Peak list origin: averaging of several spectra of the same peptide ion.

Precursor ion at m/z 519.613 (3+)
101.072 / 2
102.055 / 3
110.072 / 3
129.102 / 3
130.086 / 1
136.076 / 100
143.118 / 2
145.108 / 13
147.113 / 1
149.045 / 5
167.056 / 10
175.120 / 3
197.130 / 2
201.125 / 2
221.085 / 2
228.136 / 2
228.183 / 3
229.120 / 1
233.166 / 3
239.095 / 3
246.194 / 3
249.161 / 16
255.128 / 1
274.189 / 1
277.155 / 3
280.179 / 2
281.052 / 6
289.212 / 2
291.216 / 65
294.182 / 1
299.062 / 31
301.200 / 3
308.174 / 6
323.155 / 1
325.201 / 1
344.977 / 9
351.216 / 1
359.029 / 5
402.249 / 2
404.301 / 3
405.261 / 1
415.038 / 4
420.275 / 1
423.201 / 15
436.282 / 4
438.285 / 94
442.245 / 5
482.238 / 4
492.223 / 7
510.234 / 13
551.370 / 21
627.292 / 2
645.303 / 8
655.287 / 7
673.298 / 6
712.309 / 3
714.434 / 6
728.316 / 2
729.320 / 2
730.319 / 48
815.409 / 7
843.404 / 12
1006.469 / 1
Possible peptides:
  [iTRAQ4plex]-YDSYGLYIFK[iTRAQ4plex] - 99%
Explained intensity: 77%; Bonds covered: 9 of 9; Residues the ladder does not order: none
Fragment ions: y1 (291.22) | y2 (438.29) | y3 (551.37) | y4 (714.43) | b1 (308.17) | b2 (423.20) | b3 (510.23) | b4 (673.30) | b5 (730.32) | b6 (843.40) | b7 (1006.47) | y1-NH3 (274.19) | y2-H2O (420.28) | b3-H2O (492.22) | b4-H2O (655.29) | b5-H2O (712.31) | a1 (280.18) | a3 (482.24) | a4 (645.30) | a6 (815.41) | LY-CO internal (249.16) | LY internal (277.16) | immonium Y (136.08) | cleaved tag (145.11)

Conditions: Species of origin: Plasmodium falciparum. Peptide fragmentation: HCD.